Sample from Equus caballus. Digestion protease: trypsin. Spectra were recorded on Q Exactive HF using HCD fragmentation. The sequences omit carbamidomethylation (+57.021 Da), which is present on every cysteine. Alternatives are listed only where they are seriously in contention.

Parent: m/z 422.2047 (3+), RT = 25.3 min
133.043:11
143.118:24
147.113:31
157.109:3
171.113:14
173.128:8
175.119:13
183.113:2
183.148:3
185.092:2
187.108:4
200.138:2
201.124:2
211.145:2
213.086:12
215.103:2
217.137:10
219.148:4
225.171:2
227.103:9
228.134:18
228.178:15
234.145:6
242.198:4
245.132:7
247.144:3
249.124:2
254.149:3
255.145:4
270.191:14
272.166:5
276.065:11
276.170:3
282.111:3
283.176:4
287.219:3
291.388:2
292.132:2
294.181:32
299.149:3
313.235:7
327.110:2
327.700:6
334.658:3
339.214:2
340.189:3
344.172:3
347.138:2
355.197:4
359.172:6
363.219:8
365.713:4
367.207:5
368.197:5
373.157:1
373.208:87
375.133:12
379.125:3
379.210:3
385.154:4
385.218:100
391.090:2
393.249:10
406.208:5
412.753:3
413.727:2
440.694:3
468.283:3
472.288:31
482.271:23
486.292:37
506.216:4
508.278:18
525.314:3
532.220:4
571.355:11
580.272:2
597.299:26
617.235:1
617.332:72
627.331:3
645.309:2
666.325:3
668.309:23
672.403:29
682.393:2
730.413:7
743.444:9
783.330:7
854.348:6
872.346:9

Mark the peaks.
147.113 y1, 294.181 y2, 393.249 y3, 508.278 y4, 668.309 y5, 334.658 y5^2+, 783.330 y6, 440.694 y7^2+, 270.191 b2, 385.218 b3, 482.271 b4, 597.299 b5, 299.149 b5^2+, 872.346 b7, 276.170 y2-H2O, 367.207 b3-H2O, 368.197 b3-NH3, 580.272 b5-NH3, 854.348 b7-H2O, 242.198 a2, 375.133 CDV internal, 391.090 DCD internal, 133.043 Imm-C(cam)

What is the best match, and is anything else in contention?
RIDPDCDVFK, probability 99%